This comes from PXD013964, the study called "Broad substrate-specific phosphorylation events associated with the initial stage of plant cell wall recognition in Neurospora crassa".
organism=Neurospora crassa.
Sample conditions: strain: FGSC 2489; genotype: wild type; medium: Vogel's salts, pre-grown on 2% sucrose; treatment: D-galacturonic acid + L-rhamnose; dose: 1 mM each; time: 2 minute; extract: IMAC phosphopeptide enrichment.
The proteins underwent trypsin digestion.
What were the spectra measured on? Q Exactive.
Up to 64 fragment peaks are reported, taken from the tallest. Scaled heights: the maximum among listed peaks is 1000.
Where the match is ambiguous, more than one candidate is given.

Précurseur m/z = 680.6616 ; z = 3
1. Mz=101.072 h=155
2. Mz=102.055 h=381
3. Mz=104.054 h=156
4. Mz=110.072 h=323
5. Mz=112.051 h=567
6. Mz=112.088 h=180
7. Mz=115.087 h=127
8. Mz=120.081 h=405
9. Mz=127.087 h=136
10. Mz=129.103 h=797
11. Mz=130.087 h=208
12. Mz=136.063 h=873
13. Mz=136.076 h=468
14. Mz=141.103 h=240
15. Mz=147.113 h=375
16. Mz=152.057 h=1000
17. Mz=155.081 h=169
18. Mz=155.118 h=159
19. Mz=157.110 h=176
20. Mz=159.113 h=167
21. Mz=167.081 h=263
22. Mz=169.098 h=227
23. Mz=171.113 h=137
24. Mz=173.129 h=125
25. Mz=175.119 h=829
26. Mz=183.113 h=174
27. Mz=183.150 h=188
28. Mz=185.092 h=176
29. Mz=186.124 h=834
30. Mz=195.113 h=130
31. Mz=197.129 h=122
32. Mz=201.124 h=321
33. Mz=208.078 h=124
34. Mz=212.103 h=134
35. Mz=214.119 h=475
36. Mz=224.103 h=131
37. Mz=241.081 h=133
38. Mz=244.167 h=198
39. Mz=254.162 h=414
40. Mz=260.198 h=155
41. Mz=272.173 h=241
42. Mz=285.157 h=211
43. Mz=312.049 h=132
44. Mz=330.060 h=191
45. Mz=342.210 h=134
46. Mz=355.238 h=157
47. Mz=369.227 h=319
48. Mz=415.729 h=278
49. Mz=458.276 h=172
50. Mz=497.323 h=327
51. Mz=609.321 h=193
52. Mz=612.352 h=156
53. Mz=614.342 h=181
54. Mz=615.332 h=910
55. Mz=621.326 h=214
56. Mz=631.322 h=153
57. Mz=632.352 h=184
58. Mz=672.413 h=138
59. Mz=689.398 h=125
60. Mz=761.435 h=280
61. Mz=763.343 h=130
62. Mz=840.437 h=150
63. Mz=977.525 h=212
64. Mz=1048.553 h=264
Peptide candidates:
#1 RPPPPS[+79.9663]PEIS[+79.9663]PLDKPPR 99%
PTMs: phosphorylation on S6 and phosphorylation on S10; Calculated monoisotopic mass: 2038.9642 Da; Share of listed intensity explained: 19%; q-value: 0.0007; Protein's organism: Neurospora crassa; Order taken from the database: R1-P2, P3-L12
Assigned peaks:
1. Mz=101.072 h=155 annotation=unassigned
2. Mz=102.055 h=381 annotation=immonium E
3. Mz=104.054 h=156 annotation=unassigned
4. Mz=110.072 h=323 annotation=unassigned
5. Mz=112.051 h=567 annotation=unassigned
6. Mz=112.088 h=180 annotation=immonium R-NH3
7. Mz=115.087 h=127 annotation=unassigned
8. Mz=120.081 h=405 annotation=unassigned
9. Mz=127.087 h=136 annotation=unassigned
10. Mz=129.103 h=797 annotation=unassigned
11. Mz=130.087 h=208 annotation=unassigned
12. Mz=136.063 h=873 annotation=unassigned
13. Mz=136.076 h=468 annotation=unassigned
14. Mz=141.103 h=240 annotation=unassigned
15. Mz=147.113 h=375 annotation=unassigned
16. Mz=152.057 h=1000 annotation=unassigned
17. Mz=155.081 h=169 annotation=unassigned
18. Mz=155.118 h=159 annotation=unassigned
19. Mz=157.110 h=176 annotation=y1-H2O
20. Mz=159.113 h=167 annotation=unassigned
21. Mz=167.081 h=263 annotation=unassigned
22. Mz=169.098 h=227 annotation=unassigned
23. Mz=171.113 h=137 annotation=unassigned
24. Mz=173.129 h=125 annotation=unassigned
25. Mz=175.119 h=829 annotation=y1
26. Mz=183.113 h=174 annotation=unassigned
27. Mz=183.150 h=188 annotation=unassigned
28. Mz=185.092 h=176 annotation=unassigned
29. Mz=186.124 h=834 annotation=unassigned
30. Mz=195.113 h=130 annotation=unassigned
31. Mz=197.129 h=122 annotation=unassigned
32. Mz=201.124 h=321 annotation=unassigned
33. Mz=208.078 h=124 annotation=unassigned
34. Mz=212.103 h=134 annotation=unassigned
35. Mz=214.119 h=475 annotation=unassigned
36. Mz=224.103 h=131 annotation=unassigned
37. Mz=241.081 h=133 annotation=unassigned
38. Mz=244.167 h=198 annotation=unassigned
39. Mz=254.162 h=414 annotation=b2
40. Mz=260.198 h=155 annotation=unassigned
41. Mz=272.173 h=241 annotation=y2
42. Mz=285.157 h=211 annotation=unassigned
43. Mz=312.049 h=132 annotation=unassigned
44. Mz=330.060 h=191 annotation=unassigned
45. Mz=342.210 h=134 annotation=unassigned
46. Mz=355.238 h=157 annotation=unassigned
47. Mz=369.227 h=319 annotation=y3
48. Mz=415.729 h=278 annotation=unassigned
49. Mz=458.276 h=172 annotation=unassigned
50. Mz=497.323 h=327 annotation=y4
51. Mz=609.321 h=193 annotation=unassigned
52. Mz=612.352 h=156 annotation=y5
53. Mz=614.342 h=181 annotation=b6-H3PO4
54. Mz=615.332 h=910 annotation=unassigned
55. Mz=621.326 h=214 annotation=unassigned
56. Mz=631.322 h=153 annotation=unassigned
57. Mz=632.352 h=184 annotation=unassigned
58. Mz=672.413 h=138 annotation=unassigned
59. Mz=689.398 h=125 annotation=unassigned
60. Mz=761.435 h=280 annotation=unassigned
61. Mz=763.343 h=130 annotation=unassigned
62. Mz=840.437 h=150 annotation=b8-H3PO4
63. Mz=977.525 h=212 annotation=unassigned
64. Mz=1048.553 h=264 annotation=unassigned